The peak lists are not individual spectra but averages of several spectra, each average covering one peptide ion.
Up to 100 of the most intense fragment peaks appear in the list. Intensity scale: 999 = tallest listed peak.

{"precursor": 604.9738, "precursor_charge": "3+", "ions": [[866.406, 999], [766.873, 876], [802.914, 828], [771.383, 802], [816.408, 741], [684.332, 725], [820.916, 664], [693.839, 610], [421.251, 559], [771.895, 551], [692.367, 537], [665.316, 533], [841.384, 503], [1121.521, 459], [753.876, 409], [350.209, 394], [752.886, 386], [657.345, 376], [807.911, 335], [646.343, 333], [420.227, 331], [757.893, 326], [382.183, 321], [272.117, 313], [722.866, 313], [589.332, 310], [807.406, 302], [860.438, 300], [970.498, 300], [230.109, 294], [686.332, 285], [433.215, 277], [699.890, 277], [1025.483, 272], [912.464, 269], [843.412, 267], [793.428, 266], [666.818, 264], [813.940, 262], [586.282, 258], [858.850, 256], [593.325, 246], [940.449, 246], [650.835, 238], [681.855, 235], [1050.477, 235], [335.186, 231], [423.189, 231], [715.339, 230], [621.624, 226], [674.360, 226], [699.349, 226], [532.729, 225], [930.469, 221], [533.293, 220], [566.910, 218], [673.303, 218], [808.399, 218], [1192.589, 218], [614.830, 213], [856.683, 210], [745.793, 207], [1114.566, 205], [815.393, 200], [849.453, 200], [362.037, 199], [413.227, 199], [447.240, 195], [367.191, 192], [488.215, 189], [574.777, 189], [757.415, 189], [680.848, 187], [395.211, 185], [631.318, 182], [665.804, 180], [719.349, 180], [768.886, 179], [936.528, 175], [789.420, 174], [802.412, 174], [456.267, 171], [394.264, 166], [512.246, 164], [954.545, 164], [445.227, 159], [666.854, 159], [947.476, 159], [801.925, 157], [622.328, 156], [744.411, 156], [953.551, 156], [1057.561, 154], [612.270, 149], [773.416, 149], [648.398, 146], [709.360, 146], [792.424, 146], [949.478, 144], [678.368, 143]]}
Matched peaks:
866.406 y7
766.873 b15++
771.383 y14++
816.408 b16++
684.332 b14-H2O++
820.916 y15++
421.251 IVHA internal
771.895 y14++ isotope
692.367 b7
665.316 y12++
1121.521 y10
350.209 IVH internal
807.911 b16-H2O++ isotope
382.183 PFH internal
272.117 b3
807.406 b16-H2O++
860.438 b9
674.360 b7-H2O
1192.589 y11
849.453 y16++
367.191 b4-H2O
395.211 b8++
789.420 b8
947.476 b10
Peptide: DGVIVHAPASPFHGFVY [0.99]
Modified residues: none; Calculated mass: 1811.8995 Da; Share of listed intensity explained: 37%

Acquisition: Biological source: Zea mays. Dissociation method: CID.